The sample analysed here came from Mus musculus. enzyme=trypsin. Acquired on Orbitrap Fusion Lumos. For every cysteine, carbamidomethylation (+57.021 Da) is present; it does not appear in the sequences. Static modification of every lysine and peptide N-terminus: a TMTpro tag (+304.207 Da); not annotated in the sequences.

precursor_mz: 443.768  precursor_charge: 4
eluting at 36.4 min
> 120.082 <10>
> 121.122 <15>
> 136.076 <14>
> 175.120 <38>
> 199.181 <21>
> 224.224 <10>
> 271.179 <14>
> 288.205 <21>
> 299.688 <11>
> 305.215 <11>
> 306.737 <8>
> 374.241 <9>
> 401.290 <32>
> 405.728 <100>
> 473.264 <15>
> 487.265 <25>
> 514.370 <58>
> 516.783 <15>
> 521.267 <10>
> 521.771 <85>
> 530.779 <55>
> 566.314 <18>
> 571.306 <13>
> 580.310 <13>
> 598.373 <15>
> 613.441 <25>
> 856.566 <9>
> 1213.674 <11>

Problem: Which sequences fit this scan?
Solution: RHPDYSVVLLLR - 99%

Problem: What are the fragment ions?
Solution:
m/z 136.076: immonium Y
m/z 175.120: y1
m/z 271.179: y2-17
m/z 288.205: y2
m/z 299.688: b2(2+)
m/z 305.215: cleaved tag
m/z 401.290: y3
m/z 405.728: b4(2+)
m/z 487.265: b5(2+)
m/z 514.370: y4
m/z 521.771: b6-18(2+)
m/z 530.779: b6(2+)
m/z 571.306: b7-18(2+)
m/z 580.310: b7(2+)
m/z 598.373: b2
m/z 613.441: y5